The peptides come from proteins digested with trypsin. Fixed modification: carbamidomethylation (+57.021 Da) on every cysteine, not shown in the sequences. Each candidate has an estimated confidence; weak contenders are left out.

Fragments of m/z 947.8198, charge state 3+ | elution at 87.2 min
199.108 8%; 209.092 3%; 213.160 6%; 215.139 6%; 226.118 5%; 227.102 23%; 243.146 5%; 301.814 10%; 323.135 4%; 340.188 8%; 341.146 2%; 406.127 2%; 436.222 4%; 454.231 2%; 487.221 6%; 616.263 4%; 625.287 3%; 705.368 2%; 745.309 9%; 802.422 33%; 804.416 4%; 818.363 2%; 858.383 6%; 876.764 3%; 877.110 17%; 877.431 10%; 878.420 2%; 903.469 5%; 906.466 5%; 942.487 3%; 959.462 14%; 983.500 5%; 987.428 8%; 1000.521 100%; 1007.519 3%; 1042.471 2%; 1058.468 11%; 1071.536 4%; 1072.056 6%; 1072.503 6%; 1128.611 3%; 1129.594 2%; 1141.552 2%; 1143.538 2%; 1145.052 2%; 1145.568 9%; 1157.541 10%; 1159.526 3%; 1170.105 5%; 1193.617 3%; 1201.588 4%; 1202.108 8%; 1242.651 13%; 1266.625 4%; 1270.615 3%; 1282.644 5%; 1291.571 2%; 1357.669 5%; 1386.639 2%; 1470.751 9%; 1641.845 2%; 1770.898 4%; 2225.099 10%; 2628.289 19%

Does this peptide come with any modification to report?
Yes, list oxidation on M6.

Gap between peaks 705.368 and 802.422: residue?
Measured gap 97.054 versus residue mass 97.053: a match to proline (P).

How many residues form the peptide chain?
Residues: 25.

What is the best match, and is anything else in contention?
1) LTPEIM[Oxidation]EEIEAVLDNKPTPPATFNR - high, 99%

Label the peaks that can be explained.
215.139  b2
340.188  int PEI
406.127  int M[Oxidation]EE
436.222  y3
487.221  int PEIM[Oxidation]
616.263  int PEIM[Oxidation]E
705.368  y6
745.309  int PEIM[Oxidation]EE
802.422  y7
903.469  y8
983.500  y9-NH3
1000.521  y9
1072.503  b9
1128.611  y10
1201.588  b10
1242.651  y11
1357.669  y12
1470.751  y13